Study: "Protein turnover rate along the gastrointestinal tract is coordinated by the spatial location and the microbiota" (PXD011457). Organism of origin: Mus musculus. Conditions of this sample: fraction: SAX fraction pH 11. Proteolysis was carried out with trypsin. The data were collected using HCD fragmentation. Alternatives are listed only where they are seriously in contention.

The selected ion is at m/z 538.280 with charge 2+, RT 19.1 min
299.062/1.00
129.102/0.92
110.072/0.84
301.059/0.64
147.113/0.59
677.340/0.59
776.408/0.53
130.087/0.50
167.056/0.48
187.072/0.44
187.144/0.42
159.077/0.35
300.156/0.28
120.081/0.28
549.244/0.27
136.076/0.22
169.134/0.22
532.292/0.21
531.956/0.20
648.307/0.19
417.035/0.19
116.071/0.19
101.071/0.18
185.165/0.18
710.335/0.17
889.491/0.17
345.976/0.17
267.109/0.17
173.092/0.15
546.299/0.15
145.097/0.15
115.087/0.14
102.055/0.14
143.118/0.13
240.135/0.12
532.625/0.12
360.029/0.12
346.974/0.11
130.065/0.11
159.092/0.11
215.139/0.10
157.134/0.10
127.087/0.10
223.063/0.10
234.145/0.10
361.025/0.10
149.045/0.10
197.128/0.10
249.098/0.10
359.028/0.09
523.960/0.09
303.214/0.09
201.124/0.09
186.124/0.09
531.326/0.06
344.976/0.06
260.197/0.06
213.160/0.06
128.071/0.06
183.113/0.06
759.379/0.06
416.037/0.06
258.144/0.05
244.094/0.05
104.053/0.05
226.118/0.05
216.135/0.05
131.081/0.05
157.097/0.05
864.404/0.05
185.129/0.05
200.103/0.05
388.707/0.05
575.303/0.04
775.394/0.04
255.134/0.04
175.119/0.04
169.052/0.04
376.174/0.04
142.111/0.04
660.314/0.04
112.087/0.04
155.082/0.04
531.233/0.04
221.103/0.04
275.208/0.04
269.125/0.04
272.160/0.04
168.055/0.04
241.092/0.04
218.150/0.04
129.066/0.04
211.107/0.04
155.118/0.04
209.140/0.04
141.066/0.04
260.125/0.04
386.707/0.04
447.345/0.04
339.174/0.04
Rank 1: DALVMNERK, probability 99%
PTMs: none
Molecular formula: C44H78N14O15S
Calculated monoisotopic mass: 1074.5492 Da
Matched intensity: 33%
Bonds covered: 6 of 8
From protein: Histone-lysine N-methyltransferase SETD2 (Setd2, E9Q5F9)
Organism: Mus musculus
Fragment matches:
147.11  y1
303.21  y2
546.30  y4
677.34  y5
339.17  y5^2
776.41  y6
388.71  y6^2
889.49  y7
187.07  b2
300.16  b3
129.10  y1-18
130.09  y1-17
660.31  y5-17
759.38  y6-17
159.08  a2
272.16  a3
531.23  int MNER
102.06  imm(E)
104.05  imm(M)
112.09  imm(R-17)